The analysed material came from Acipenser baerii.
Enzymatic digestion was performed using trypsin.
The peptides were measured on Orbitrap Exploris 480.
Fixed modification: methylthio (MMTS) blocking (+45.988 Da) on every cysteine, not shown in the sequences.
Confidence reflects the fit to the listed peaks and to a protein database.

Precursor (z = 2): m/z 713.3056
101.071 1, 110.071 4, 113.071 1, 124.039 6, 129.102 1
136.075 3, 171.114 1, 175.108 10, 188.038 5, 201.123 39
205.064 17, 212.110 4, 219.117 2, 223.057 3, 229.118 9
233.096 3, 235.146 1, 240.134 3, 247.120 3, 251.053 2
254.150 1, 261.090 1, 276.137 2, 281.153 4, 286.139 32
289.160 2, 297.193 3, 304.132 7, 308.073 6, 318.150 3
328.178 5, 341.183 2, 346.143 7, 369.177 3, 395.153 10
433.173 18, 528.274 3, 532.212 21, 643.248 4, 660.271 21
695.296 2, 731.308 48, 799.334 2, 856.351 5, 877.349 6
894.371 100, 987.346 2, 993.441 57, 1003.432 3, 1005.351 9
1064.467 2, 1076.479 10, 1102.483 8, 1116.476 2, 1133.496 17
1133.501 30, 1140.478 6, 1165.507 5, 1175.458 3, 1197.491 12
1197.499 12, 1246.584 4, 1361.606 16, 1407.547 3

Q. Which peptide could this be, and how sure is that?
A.
* DIGM[Oxidation]VYAQHCAR: very strong, 99%

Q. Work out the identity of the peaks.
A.
- 894.371: y7
- 993.441: y8
- 731.308: y6
- 201.123: a2
- 286.139: b3
- 532.212: y4
- 660.271: y5
- 433.173: b4
- 205.064: internal-GM[Oxidation]
- 1133.496: y10-CH4SO
- 1197.499: y10
- 1076.479: y9-CH4SO
- 395.153: y3
- 229.118: b2
- 304.132: internal-GM[Oxidation]V
- 877.349: y7-NH3
- 1140.478: y9
- 1246.584: y11-CH4SO
- 110.071: imm. H
- 643.248: y5-NH3
- 369.177: b4-CH4SO
- 136.075: imm. Y
- 318.150: internal-IGM[Oxidation]
- 171.114: internal-IG
- 101.071: imm. Q

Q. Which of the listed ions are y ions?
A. y3, y4, y5, y6, y7, y8, y9 and y10.